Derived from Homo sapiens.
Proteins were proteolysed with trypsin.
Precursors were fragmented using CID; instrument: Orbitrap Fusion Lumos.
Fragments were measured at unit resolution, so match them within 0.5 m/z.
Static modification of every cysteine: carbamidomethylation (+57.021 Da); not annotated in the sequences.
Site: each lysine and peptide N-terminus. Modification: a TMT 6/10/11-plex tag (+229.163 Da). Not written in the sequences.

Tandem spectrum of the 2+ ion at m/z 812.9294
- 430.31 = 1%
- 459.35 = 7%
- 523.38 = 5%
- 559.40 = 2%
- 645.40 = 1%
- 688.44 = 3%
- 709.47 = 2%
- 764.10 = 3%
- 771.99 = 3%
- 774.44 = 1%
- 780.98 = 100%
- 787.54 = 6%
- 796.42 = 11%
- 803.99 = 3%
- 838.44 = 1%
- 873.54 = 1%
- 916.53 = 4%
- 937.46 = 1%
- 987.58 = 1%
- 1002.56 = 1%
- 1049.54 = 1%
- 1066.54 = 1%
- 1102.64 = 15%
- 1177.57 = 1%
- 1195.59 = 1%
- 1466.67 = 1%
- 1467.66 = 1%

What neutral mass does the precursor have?
The neutral mass is 1623.844 Da, from (m/z − 1.00728) × 2.

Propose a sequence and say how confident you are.
SIEEVEADM(ox)K (confidence 0.99)

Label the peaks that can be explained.
430.31 is b2+, 523.38 is y2+, 559.40 is b3+, 688.44 is b4+, 709.47 is y4+, 787.54 is b5+, 803.99 is precursor-H2O++, 916.53 is b6+, 987.58 is b7+, 1102.64 is b8+

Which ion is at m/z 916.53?
You are looking at b6+ at m/z 916.53, which corresponds to the first 6 residues (SIEEVE), charge 1+.

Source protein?
Coiled-coil domain-containing protein 22 (CCDC22, O60826), residues 347 to 356.